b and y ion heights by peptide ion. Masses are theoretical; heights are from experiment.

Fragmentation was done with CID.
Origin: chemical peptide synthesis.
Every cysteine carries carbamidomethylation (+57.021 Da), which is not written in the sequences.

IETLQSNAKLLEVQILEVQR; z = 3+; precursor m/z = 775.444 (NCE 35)
243.1339 | 20 "b2"
303.1775 | 100 "y2"
344.1816 | 30 "b3"
402.2459 | 220 "y3"
443.2613 | 30 "y7^2"
457.2657 | 20 "b4"
492.7955 | 60 "y8^2"
531.2885 | 1000 "y4"
549.8113 | 40 "b10^2"
557.3168 | 20 "y9^2"
585.3243 | 50 "b5"
606.3533 | 60 "b11^2"
613.8588 | 10 "y10^2"
644.3726 | 820 "y5"
670.4008 | 120 "y11^2"
672.3563 | 30 "b6"
720.4089 | 290 "b13^2"
734.4483 | 30 "y12^2"
757.4567 | 480 "y6"
784.4381 | 270 "b14^2"
786.3992 | 20 "b7"
826.9883 | 40 "y14^2"
840.9802 | 950 "b15^2"
857.4363 | 40 "b8"
870.5043 | 160 "y15^2"
885.5153 | 310 "y7"
897.5222 | 870 "b16^2"
934.5336 | 150 "y16^2"
962.0435 | 330 "b17^2"
984.5837 | 170 "y8"
985.5313 | 140 "b9"
991.0757 | 70 "y17^2"
1011.5777 | 290 "b18^2"
1041.5995 | 260 "y18^2"
1075.6069 | 280 "b19^2"
1098.6154 | 90 "b10"
1113.6262 | 110 "y9"
1211.6995 | 70 "b11"
1226.7103 | 10 "y10"
1339.7944 | 10 "y11"
1340.7421 | 70 "b12"
1439.8104 | 50 "b13"

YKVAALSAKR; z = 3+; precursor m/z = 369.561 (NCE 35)
175.1190 | 30 "y1"
231.1452 | 40 "y4^2"
287.6872 | 40 "y5^2"
292.1656 | 100 "b2"
303.2139 | 20 "y2"
323.6998 | 100 "b6^2"
358.7243 | 140 "y7^2"
374.2510 | 40 "y3"
391.2340 | 30 "b3"
408.2585 | 1000 "y8^2"
461.2831 | 130 "y4"
462.2711 | 30 "b4"
472.3060 | 210 "y9^2"
533.3082 | 40 "b5"
574.3671 | 30 "y5"
645.4042 | 40 "y6"
646.3923 | 20 "b6"
716.4413 | 20 "y7"

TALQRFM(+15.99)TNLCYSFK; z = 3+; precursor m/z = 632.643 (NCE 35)
286.1761 | 30 "b3"
381.2133 | 20 "y3"
409.1993 | 10 "y6^2"
414.2347 | 10 "b4"
432.7234 | 20 "b7^2"
466.2207 | 10 "y7^2"
483.2473 | 20 "b8^2"
516.7446 | 20 "y8^2"
540.2687 | 30 "b9^2"
544.2766 | 30 "y4"
570.3358 | 50 "b5"
590.2623 | 20 "y9^2"
596.8108 | 70 "b10^2"
663.7965 | 40 "y10^2"
676.8261 | 10 "b11^2"
704.3073 | 110 "y5"
717.4042 | 20 "b6"
741.8470 | 110 "y11^2"
758.3578 | 20 "b12^2"
805.8763 | 390 "y12^2"
817.3913 | 70 "y6"
862.4184 | 1000 "y13^2"
864.4396 | 30 "b7"
897.9370 | 60 "y14^2"
931.4342 | 30 "y7"
1032.4819 | 40 "y8"

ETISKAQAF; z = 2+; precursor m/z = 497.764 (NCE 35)
166.0863 | 1000 "y1"
231.0975 | 107 "b2"
237.1234 | 982 "y2"
280.1579 | 89 "b5^2"
326.1767 | 196 "y6^2"
344.1816 | 54 "b3"
365.1819 | 107 "y3"
382.7187 | 250 "y7^2"
415.2243 | 196 "b8^2"
431.2137 | 36 "b4"
433.2425 | 36 "y8^2"
436.2191 | 303 "y4"
559.3086 | 36 "b5"
564.3140 | 322 "y5"
630.3457 | 36 "b6"
651.3461 | 714 "y6"
758.4043 | 161 "b7"
764.4301 | 322 "y7"
829.4414 | 232 "b8"

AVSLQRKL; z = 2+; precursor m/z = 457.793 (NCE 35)
171.1128 | 110 "b2"
258.1448 | 60 "b3"
260.1969 | 30 "y2"
329.2239 | 80 "y5^2"
371.2289 | 20 "b4"
372.7400 | 1000 "y6^2"
392.2454 | 130 "b7^2"
416.2980 | 80 "y3"
422.2742 | 130 "y7^2"
544.3566 | 180 "y4"
655.3886 | 50 "b6"
657.4406 | 90 "y5"
744.4727 | 460 "y6"
783.4835 | 20 "b7"

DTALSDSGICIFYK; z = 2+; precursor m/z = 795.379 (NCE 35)
288.1190 | 196 "b3"
310.1761 | 157 "y2"
401.2031 | 137 "b4"
457.2445 | 451 "y3"
488.2351 | 78 "b5"
494.2520 | 39 "y8^2"
570.3286 | 157 "y4"
595.2816 | 98 "y10^2"
603.2620 | 137 "b6"
651.8235 | 59 "y11^2"
687.3421 | 294 "y12^2"
690.2941 | 255 "b7"
730.3593 | 784 "y5"
737.8660 | 98 "y13^2"
747.3156 | 137 "b8"
843.4433 | 235 "y6"
860.3996 | 294 "b9"
900.4648 | 431 "y7"
987.4968 | 451 "y8"
1020.4302 | 137 "b10"
1102.5238 | 471 "y9"
1133.5143 | 353 "b11"
1189.5558 | 1000 "y10"
1280.5828 | 196 "b12"
1302.6399 | 157 "y11"
1373.6770 | 39 "y12"
1443.6461 | 157 "b13"

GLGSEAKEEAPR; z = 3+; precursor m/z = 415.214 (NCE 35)
171.1128 | 170 "b2"
172.1080 | 10 "y3^2"
228.1343 | 20 "b3"
272.1717 | 20 "y2"
315.1663 | 20 "b4"
343.2088 | 20 "y3"
386.6954 | 20 "b8^2"
400.7167 | 50 "y7^2"
444.2089 | 10 "b5"
451.2167 | 20 "b9^2"
465.2380 | 50 "y8^2"
472.2514 | 20 "y4"
486.7353 | 20 "b10^2"
508.7540 | 70 "y9^2"
537.2647 | 1000 "y10^2"

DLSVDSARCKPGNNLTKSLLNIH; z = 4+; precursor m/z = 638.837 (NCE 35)
229.1183 | 20 "b2"
316.1503 | 10 "b3"
474.2684 | 10 "y13^3"
496.2878 | 20 "y4"
609.3719 | 10 "y5"
675.0337 | 30 "y18^3"
696.4039 | 30 "y6"
700.8330 | 10 "b13^2"
710.8990 | 120 "y13^2"
713.3760 | 140 "y19^3"
746.3988 | 110 "y20^3"
757.8544 | 20 "b14^2"
762.0620 | 10 "b21^3"
775.4095 | 1000 "y21^3"
799.7567 | 10 "b22^3"
814.3965 | 20 "b15^2"
824.4988 | 10 "y7"
864.9203 | 20 "b16^2"
925.5466 | 10 "y8"
928.9678 | 20 "b17^2"
1085.5679 | 50 "b20^2"

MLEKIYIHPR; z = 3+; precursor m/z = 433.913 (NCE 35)
175.1190 | 130 "y1"
205.1190 | 60 "y3^2"
245.1318 | 110 "b2"
251.6383 | 20 "b4^2"
261.6610 | 30 "y4^2"
272.1717 | 270 "y2"
308.1804 | 20 "b5^2"
343.1927 | 40 "y5^2"
374.1744 | 90 "b3"
389.7120 | 70 "b6^2"
399.7347 | 190 "y6^2"
409.2306 | 250 "y3"
446.2541 | 50 "b7^2"
463.7822 | 290 "y7^2"
502.2694 | 110 "b4"
514.7835 | 110 "b8^2"
522.3147 | 230 "y4"
528.3035 | 1000 "y8^2"
563.3099 | 200 "b9^2"
584.8455 | 570 "y9^2"
615.3535 | 60 "b5"
685.3780 | 170 "y5"
778.4167 | 70 "b6"
798.4621 | 120 "y6"
891.5009 | 50 "b7"